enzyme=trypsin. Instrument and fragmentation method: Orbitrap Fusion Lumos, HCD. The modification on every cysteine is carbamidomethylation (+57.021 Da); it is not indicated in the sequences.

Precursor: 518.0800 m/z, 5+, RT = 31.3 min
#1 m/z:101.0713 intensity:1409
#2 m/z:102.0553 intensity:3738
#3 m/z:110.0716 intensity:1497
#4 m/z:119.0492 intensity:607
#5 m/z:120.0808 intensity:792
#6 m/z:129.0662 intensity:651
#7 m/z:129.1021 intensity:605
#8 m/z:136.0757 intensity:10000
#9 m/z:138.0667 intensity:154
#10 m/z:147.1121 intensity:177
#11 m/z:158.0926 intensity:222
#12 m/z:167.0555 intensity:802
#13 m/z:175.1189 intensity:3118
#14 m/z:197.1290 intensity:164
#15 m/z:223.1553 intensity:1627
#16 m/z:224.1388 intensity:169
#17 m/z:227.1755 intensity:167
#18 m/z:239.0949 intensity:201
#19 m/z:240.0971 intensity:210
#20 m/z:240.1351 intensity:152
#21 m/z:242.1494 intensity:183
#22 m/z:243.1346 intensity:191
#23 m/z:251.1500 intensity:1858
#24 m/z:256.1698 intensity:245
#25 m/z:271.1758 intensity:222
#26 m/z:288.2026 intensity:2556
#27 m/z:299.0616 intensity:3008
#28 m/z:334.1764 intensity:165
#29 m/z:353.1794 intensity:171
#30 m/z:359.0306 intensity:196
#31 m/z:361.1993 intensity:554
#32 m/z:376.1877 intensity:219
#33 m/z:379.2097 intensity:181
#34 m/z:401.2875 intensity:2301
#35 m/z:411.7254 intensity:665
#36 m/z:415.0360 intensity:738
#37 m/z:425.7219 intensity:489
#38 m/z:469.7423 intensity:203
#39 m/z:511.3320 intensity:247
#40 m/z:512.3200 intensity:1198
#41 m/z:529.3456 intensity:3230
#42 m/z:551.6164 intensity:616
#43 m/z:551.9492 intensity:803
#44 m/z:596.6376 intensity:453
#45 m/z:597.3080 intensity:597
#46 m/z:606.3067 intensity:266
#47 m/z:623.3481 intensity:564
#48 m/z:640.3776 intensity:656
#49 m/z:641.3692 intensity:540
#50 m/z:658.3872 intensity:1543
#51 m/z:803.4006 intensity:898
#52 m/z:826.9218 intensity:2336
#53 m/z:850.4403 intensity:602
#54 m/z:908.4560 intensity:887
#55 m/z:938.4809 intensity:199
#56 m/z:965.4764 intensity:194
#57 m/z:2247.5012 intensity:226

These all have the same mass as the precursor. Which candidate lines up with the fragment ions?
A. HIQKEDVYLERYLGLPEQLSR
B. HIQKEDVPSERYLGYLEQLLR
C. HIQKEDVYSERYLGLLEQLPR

B
Per candidate, the matched b and y ions number 6 for A, 13 for B and 6 for C.

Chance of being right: 99%
Peak labels: 175.1189 -> y_1 +R | 288.2026 -> y_2 +L | 401.2875 -> y_3 +L | 529.3456 -> y_4 +Q | 658.3872 -> y_5 +E | 251.1500 -> b_2 +HI | 379.2097 -> b_3 +Q | 376.1877 -> b_6(2+) +KED | 850.4403 -> b_7 +V | 425.7219 -> b_7(2+) | 826.9218 -> b_14(2+) | 551.6164 -> b_14(3+) | 908.4560 -> b_15(2+) +Y | 158.0926 -> y_1-17 | 271.1758 -> y_2-17 | 511.3320 -> y_4-18 | 512.3200 -> y_4-17 | 640.3776 -> y_5-18 | 361.1993 -> b_3-18 | 223.1553 -> a_2 | 197.1290 -> int VP | 227.1755 -> int LL | 242.1494 -> int IQ | 243.1346 -> int LE | 334.1764 -> int YLG | 101.0713 -> immonium Q | 102.0553 -> immonium E | 110.0716 -> immonium H | 136.0757 -> immonium Y | 551.9492 -> b_14(3+) M+1